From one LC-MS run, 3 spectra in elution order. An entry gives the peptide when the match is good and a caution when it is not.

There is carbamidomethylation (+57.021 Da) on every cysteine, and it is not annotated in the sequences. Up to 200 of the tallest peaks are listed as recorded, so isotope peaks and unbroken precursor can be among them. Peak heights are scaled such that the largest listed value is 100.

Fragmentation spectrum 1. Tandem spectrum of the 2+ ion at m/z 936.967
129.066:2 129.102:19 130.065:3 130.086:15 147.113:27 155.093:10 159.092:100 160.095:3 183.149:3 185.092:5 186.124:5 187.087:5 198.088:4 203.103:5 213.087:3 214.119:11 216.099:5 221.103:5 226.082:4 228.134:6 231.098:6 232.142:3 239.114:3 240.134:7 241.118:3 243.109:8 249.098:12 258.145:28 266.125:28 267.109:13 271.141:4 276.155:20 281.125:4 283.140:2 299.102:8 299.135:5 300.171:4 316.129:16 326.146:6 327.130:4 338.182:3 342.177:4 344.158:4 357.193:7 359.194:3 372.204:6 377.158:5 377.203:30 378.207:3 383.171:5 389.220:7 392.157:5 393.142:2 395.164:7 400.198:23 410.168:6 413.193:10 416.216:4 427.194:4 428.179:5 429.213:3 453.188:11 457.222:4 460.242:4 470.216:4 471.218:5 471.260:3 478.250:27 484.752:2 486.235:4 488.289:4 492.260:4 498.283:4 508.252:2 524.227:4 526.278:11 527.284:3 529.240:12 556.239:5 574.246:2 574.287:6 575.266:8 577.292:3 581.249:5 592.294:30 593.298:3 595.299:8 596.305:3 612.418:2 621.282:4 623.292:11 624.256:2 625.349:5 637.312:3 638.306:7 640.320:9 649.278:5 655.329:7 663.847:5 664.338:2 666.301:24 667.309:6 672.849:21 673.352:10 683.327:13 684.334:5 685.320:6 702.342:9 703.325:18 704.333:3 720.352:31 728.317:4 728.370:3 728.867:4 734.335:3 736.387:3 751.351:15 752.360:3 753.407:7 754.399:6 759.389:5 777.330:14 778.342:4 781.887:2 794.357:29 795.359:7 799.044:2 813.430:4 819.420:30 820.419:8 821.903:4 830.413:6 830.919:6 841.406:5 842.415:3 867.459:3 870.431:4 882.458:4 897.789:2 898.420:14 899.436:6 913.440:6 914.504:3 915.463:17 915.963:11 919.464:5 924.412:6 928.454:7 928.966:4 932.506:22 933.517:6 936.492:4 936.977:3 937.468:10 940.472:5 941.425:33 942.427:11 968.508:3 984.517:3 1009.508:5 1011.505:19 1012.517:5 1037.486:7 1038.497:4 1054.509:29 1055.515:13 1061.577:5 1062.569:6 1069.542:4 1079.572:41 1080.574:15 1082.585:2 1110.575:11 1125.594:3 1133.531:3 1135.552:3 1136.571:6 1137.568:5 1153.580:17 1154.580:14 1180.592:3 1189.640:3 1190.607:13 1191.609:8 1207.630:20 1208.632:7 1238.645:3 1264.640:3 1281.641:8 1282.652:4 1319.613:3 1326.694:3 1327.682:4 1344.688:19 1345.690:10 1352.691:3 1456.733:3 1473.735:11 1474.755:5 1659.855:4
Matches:
1) (carb)-GIWEHQFLVQNTTEK | very high
Backbone bonds with an ion: 13 of 14 | Precursor neutral mass: 1871.919 Da
Fragment assignments:
129.10 → y1-H2O
130.09 → y1-NH3
147.11 → y1
159.09 → immonium W
160.10 → immonium W isotope
185.09 → internal TT-H2O
186.12 → a2
198.09 → internal NT-H2O
203.10 → internal TT
213.09 → internal TE-H2O
214.12 → b2
216.10 → internal NT
228.13 → internal VQ
231.10 → internal TE
239.11 → internal EH-CO
243.11 → internal QN
249.10 → internal EH-H2O
258.15 → y2-H2O
266.13 → internal HQ
267.11 → internal EH
276.16 → y2
300.17 → internal IW
316.13 → internal WE
326.15 → internal QNT-H2O
342.18 → internal VQN
344.16 → internal QNT
359.19 → y3-H2O
372.20 → a3
377.16 → internal EHQ-H2O
377.20 → y3
378.21 → y3 isotope
389.22 → internal QFL
395.16 → internal EHQ
400.20 → b3
413.19 → internal HQF
429.21 → internal IWE
453.19 → internal WEH
460.24 → y4-H2O
471.22 → b7 2+
478.25 → y4
488.29 → internal QFLV
526.28 → internal HQFL
527.28 → internal HQFL isotope
529.24 → b4
574.29 → y5-H2O
575.27 → y5-NH3
577.29 → b9 2+
581.25 → internal WEHQ
592.29 → y5
593.30 → y5 isotope
638.31 → a5
663.85 → y11-H2O 2+
664.34 → y11-NH3 2+
666.30 → b5
667.31 → b5 isotope
672.85 → y11 2+
673.35 → y11 2+ isotope
702.34 → y6-H2O
703.33 → y6-NH3
704.33 → y6-NH3 isotope
720.35 → y6
728.37 → y12-H2O 2+
728.87 → y12-H2O 2+ isotope
777.33 → b6-NH3
794.36 → b6
795.36 → b6 isotope
819.42 → y7
820.42 → y7 isotope
821.90 → y13-NH3 2+
830.41 → y13 2+
830.92 → y13 2+ isotope
928.45 → precursor-NH3 2+
932.51 → y8
933.52 → y8 isotope
941.43 → b7
942.43 → b7 isotope
1037.49 → b8-NH3
1038.50 → b8-NH3 isotope
1054.51 → b8
1055.52 → b8 isotope
1079.57 → y9
1080.57 → y9 isotope
1153.58 → b9
1154.58 → b9 isotope
1190.61 → y10-NH3
1191.61 → y10-NH3 isotope
1207.63 → y10
1208.63 → y10 isotope
1281.64 → b10
1282.65 → b10 isotope
1344.69 → y11
1345.69 → y11 isotope
1473.74 → y12

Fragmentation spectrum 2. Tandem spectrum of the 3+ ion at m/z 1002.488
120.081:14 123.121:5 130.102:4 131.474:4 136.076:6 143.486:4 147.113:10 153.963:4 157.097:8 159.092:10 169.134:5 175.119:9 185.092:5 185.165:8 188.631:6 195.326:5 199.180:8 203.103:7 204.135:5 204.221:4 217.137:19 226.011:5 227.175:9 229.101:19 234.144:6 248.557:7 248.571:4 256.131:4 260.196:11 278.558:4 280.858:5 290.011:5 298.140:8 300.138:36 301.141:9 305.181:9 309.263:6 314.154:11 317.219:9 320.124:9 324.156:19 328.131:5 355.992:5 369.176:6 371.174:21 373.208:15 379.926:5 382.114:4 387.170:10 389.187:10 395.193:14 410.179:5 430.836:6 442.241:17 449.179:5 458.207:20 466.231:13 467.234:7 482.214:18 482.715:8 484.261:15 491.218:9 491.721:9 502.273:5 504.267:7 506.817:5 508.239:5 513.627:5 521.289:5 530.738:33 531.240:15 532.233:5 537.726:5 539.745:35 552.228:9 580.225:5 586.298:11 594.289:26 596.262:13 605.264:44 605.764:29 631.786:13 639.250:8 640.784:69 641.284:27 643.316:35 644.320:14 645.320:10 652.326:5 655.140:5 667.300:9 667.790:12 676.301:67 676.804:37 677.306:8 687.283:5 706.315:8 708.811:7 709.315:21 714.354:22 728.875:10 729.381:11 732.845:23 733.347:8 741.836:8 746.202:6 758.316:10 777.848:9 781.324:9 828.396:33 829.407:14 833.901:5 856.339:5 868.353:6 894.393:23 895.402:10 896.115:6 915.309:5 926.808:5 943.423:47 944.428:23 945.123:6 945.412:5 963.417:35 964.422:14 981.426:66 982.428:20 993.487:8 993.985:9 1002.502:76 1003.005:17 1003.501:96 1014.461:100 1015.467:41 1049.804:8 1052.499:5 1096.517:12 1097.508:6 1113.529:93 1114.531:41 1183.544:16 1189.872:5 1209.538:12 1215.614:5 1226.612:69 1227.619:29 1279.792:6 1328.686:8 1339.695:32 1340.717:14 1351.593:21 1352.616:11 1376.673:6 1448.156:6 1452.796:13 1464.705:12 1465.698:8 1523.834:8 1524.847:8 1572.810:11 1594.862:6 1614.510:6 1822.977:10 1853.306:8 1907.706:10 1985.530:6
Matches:
1) TTPPEAAQN(deam)GQSPMAALILVADNAGGSHASK | moderate
2) TTPPEAAQ(deam)NGQSPMAALILVADNAGGSHASK | very low
3) TTPPEAAQNGQ(deam)SPMAALILVADNAGGSHASK | very low
Precursor neutral mass: 3004.442 Da
Fragment assignments under the best match:
147.11 → y1
185.09 → b2-H2O
203.10 → b2
234.14 → y2
298.14 → internal PEA
300.14 → internal PMA
301.14 → internal PMA isotope
305.18 → y3
324.16 → internal PPE
369.18 → internal PEAA
371.17 → internal PMAA
387.17 → internal SPMA
395.19 → internal PPEA
442.24 → y4
466.23 → internal PPEAA
467.23 → internal PPEAA isotope
484.26 → internal PMAAL
508.24 → b5-H2O
586.30 → y6
594.29 → internal PPEAAQ
643.32 → y7
644.32 → y7 isotope
645.32 → y7 2nd isotope
714.35 → y8
828.40 → y9
894.39 → b9-NH3
895.40 → b9-NH3 isotope
943.42 → y10
944.43 → y10 isotope
1014.46 → y11
1015.47 → y11 isotope
1113.53 → y12
1114.53 → y12 isotope
1226.61 → y13
1227.62 → y13 isotope
1339.70 → y14
1452.80 → y15
1523.83 → y16
1524.85 → y16 isotope
1594.86 → y17

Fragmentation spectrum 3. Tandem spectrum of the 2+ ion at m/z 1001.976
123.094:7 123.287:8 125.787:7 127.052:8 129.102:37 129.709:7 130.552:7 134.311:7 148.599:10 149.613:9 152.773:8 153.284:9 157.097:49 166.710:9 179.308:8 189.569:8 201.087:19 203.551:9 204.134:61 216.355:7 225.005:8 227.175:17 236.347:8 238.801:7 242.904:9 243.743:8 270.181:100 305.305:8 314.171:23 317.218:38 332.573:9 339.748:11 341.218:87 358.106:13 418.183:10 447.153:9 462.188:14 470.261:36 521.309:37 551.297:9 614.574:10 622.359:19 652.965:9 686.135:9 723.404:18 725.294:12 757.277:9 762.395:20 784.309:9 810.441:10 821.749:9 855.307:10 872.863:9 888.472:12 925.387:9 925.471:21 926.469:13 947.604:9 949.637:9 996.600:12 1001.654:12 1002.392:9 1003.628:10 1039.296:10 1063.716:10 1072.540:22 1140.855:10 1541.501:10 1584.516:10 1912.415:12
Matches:
1) (carb)-LLAEMDSQFDSTTGFLGK | very high
Backbone bonds with an ion: 12 of 17 | Precursor neutral mass: 2001.937 Da
Fragment assignments:
129.10 → a1
157.10 → b1
201.09 → internal AE
204.13 → y2
270.18 → b2
314.17 → internal LAE
317.22 → y3
341.22 → b3
447.15 → internal AEMD
470.26 → b4
521.31 → y5
622.36 → y6
723.40 → y7
810.44 → y8
925.47 → y9
926.47 → y9 isotope
1072.54 → y10

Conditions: Sample species: Homo sapiens. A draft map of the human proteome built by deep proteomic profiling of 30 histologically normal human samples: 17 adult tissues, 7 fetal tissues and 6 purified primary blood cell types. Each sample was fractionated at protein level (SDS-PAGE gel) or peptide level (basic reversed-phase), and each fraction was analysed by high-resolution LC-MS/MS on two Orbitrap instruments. Experimental condition: clinical group: histologically normal; time: adult; material: monocytes; extract: basic reversed-phase peptide fractionation; method: basic reversed-phase fractionation, LTQ Orbitrap Elite; fraction: 23. Digestion of the proteins employed trypsin. Dissociation method: HCD.